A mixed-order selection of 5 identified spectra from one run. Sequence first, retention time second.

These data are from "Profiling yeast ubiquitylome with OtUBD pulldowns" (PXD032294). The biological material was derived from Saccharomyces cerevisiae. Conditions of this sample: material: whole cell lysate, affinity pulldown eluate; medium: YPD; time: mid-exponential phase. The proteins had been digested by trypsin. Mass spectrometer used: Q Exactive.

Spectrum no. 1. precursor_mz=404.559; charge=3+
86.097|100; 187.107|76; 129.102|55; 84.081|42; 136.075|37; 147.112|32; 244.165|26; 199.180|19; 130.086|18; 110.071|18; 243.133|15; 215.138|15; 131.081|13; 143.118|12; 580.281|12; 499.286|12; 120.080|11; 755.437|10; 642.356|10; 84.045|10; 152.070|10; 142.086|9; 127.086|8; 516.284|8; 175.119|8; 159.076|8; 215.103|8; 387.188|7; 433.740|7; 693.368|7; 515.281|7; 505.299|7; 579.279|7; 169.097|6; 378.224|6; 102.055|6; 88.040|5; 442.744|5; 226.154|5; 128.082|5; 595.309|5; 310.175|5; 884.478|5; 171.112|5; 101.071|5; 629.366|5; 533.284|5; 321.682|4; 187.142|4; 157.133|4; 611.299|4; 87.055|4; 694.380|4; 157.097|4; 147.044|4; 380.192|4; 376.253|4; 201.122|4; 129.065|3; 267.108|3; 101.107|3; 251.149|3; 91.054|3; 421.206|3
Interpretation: DVIEIHETKK (firm, 99%)
Peak labels:
84.045	Imm-E-H2O
84.081	Imm-K-NH3
86.097	Imm-L/I
88.040	a1
101.107	Imm-K
102.055	Imm-E
110.071	Imm-H
129.102	y1-H2O
130.086	y1-NH3
147.112	y1
187.107	a2
215.103	b2
215.138	internal IE-CO
243.133	internal IE
251.149	internal IH
267.108	internal HE
310.175	b3-H2O
321.682	y5^2+
376.253	y3
378.224	y6^2+
380.192	internal EIH
433.740	y7-H2O^2+
442.744	y7^2+
499.286	y8^2+
505.299	y4
533.284	b9^2+
642.356	y5
755.437	y6
884.478	y7
RT: 41.7 min

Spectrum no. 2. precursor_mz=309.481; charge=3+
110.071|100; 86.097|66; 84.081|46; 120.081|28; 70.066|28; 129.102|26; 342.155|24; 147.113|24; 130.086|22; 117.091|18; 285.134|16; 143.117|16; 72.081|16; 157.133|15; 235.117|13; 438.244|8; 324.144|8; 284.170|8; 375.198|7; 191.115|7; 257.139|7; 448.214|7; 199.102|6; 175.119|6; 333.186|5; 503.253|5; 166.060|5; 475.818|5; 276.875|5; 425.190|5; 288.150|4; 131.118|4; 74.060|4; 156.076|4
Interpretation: HFGM[+15.9949]GPHK (firm, 99%)
Peak labels:
70.066	Imm-P
74.060	y1^2+
84.081	Imm-K-NH3
110.071	Imm-H
120.081	Imm-F
129.102	y1-H2O
130.086	y1-NH3
147.113	y1
191.115	y3^2+
235.117	internal PH
257.139	a2
284.170	y2
285.134	b2
288.150	precursor-CH4SO^3+
324.144	b3-H2O
342.155	b3
425.190	b4-CH4SO
438.244	y4
RT: 18.6 min

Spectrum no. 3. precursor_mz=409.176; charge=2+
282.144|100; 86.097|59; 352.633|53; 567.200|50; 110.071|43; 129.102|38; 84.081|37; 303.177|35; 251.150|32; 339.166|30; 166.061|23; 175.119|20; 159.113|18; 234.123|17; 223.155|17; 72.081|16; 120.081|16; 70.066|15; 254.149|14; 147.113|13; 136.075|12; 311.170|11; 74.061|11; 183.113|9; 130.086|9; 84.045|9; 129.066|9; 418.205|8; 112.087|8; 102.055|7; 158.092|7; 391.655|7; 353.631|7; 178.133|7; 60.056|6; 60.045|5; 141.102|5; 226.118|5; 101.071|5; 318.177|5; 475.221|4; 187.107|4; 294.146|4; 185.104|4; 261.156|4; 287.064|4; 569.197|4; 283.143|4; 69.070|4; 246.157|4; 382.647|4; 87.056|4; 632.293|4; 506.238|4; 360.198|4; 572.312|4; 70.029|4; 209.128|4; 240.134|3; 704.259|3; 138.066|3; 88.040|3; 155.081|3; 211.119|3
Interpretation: LHC[+45.9877]DGAR (firm, 99%)
Peak labels:
86.097	Imm-L/I
88.040	Imm-D
110.071	Imm-H
112.087	Imm-R-NH3
158.092	y1-NH3
175.119	y1
223.155	a2
246.157	y2
251.150	b2
303.177	y3
352.633	y6^2+
418.205	y4
567.200	y5
704.259	y6
RT: 32.0 min

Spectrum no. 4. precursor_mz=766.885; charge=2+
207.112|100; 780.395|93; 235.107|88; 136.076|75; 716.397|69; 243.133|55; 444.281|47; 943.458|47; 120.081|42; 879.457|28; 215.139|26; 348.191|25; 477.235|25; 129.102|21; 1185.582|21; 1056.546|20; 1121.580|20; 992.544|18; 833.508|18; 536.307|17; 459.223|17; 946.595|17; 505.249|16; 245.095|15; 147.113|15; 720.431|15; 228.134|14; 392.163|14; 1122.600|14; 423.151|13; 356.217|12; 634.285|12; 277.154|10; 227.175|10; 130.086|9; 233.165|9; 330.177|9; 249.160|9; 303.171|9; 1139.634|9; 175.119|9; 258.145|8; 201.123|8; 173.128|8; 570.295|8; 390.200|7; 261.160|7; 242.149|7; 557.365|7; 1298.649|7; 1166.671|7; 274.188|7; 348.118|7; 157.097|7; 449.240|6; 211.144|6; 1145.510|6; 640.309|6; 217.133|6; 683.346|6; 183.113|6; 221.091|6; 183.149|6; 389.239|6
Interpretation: SFIELYPM[+15.9949]FLEK (firm, 99%)
Peak labels:
120.081	Imm-F
129.102	y1-H2O
130.086	y1-NH3
136.076	Imm-Y
147.113	y1
207.112	a2
215.139	internal IE-CO
233.165	internal FI-CO
235.107	b2
243.133	internal IE
245.095	internal PM[+15.9949]
249.160	internal LY-CO
258.145	y2-H2O
261.160	internal FI
277.154	internal LY
330.177	b3-H2O
348.191	b3
356.217	internal IEL
389.239	y3
390.200	internal FIE
392.163	internal PM[+15.9949]F
449.240	a4
459.223	b4-H2O
477.235	b4
505.249	internal PM[+15.9949]FL
536.307	y4
634.285	internal PM[+15.9949]FLE
683.346	y5
716.397	y6-CH4SO
780.395	y6
879.457	y7-CH4SO
943.458	y7
992.544	y8-CH4SO
1056.546	y8
1121.580	y9-CH4SO
1185.582	y9
RT: 154.4 min

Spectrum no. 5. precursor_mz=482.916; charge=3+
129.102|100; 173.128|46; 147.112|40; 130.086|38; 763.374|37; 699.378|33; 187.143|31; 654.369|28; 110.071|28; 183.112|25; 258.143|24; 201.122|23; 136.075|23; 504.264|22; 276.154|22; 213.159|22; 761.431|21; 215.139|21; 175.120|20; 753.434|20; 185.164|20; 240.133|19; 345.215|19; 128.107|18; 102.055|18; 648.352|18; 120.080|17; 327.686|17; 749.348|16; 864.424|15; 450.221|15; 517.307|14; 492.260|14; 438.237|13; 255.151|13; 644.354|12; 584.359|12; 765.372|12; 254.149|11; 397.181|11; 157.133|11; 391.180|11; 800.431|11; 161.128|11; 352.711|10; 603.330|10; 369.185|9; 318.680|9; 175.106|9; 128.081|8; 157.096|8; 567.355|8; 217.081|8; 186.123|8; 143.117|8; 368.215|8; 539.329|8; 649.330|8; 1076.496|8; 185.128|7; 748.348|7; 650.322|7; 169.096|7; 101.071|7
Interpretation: IEKTENEVLDEK (firm, 99%)
Peak labels:
102.055	Imm-E
129.102	y1-H2O
130.086	y1-NH3
147.112	y1
215.139	a2
258.143	y2-H2O
276.154	y2
391.180	y3
504.264	y4
603.330	y5
1076.496	y9
RT: 44.8 min